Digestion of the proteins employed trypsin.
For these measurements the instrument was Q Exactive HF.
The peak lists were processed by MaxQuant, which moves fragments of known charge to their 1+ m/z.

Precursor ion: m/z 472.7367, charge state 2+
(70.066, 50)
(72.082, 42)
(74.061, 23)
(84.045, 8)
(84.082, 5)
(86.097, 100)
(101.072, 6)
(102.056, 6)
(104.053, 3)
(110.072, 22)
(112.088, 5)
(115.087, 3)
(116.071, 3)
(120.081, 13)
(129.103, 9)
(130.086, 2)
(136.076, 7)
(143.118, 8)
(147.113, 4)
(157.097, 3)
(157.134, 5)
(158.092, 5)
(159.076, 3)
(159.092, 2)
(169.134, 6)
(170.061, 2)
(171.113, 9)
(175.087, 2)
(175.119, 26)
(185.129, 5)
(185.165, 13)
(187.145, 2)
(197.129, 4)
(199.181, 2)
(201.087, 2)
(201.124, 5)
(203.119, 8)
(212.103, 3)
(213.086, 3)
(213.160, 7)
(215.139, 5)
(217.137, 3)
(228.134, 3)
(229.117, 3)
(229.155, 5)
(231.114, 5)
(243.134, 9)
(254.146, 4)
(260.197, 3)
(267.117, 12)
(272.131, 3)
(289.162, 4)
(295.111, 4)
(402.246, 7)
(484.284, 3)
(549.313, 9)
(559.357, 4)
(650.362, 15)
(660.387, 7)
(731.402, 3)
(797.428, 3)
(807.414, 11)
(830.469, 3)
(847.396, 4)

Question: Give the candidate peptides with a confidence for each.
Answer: M[Oxidation]FTFINR
Probability correct: 0.99

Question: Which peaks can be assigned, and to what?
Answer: imm. T (74.061), imm. L/I (86.097), imm. M (104.053), imm. R-NH3 (112.088), imm. F (120.081), y(1)-NH3 (158.092), y(1) (175.119), b(2)-CH4SO (231.114), a(2) (267.117), y(2)-NH3 (272.131), y(2) (289.162), b(2) (295.111), y(3) (402.246), y(4) (549.313), y(5) (650.362), y(6) (797.428)

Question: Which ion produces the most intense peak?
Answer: Ion: imm. L/I. m/z: 86.097. Corresponds to the immonium ion of leucine or isoleucine.

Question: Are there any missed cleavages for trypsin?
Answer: It has none.

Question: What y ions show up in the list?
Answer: y1, y2, y3, y4, y5 and y6.

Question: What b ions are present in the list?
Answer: b2.